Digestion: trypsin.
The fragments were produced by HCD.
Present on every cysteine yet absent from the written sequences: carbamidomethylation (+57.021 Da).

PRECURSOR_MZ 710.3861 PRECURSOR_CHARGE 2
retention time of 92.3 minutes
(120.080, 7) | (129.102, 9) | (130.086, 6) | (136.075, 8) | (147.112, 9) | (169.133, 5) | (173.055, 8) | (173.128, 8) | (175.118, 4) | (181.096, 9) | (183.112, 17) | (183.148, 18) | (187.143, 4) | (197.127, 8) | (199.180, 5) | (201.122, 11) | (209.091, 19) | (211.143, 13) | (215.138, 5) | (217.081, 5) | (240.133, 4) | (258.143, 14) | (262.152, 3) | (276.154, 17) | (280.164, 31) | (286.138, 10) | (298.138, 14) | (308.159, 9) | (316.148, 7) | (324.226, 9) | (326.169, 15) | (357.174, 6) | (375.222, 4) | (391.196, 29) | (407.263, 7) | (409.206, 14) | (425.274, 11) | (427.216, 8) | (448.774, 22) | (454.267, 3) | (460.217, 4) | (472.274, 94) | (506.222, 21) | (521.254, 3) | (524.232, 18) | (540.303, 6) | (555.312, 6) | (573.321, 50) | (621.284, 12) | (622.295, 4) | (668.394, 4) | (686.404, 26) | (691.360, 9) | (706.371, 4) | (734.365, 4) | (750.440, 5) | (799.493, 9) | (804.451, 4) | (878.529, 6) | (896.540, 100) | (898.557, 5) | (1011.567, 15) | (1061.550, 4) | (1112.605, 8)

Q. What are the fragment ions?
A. 147.112 y1 | 276.154 y2 | 375.222 y3 | 472.274 y4 | 573.321 y5 | 686.404 y6 | 799.493 y7 | 896.540 y8 | 448.774 y8(2+) | 1011.567 y9 | 1112.605 y10 | 209.091 b2 | 308.159 b3 | 409.206 b4 | 524.232 b5 | 621.284 b6 | 734.365 b7 | 129.102 y1-H2O | 130.086 y1-NH3 | 258.143 y2-H2O | 454.267 y4-H2O | 555.312 y5-H2O | 668.394 y6-H2O | 878.529 y8-H2O | 391.196 b4-H2O | 506.222 b5-H2O | 181.096 a2 | 280.164 a3 | 706.371 a7 | 169.133 int PV-CO | 173.128 int VT-CO | 183.112 int VT-H2O | 183.148 int PL-CO | 187.143 int LT-CO | 197.127 int PV | 201.122 int VT | 211.143 int PL | 215.138 int LT | 217.081 int TD | 298.138 int VTD-H2O | 316.148 int VTD | 324.226 int PLL | 326.169 int DPL | 425.274 int PLLT | 427.216 int TDPL

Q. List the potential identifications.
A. (pyro)-QPVTDPLLTPVEK
Probability correct: 99%

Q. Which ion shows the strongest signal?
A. m/z 896.540 is identified as y8, representing the last 8 residues (PLLTPVEK), charge 1+.

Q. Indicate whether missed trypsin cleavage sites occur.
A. No site was missed.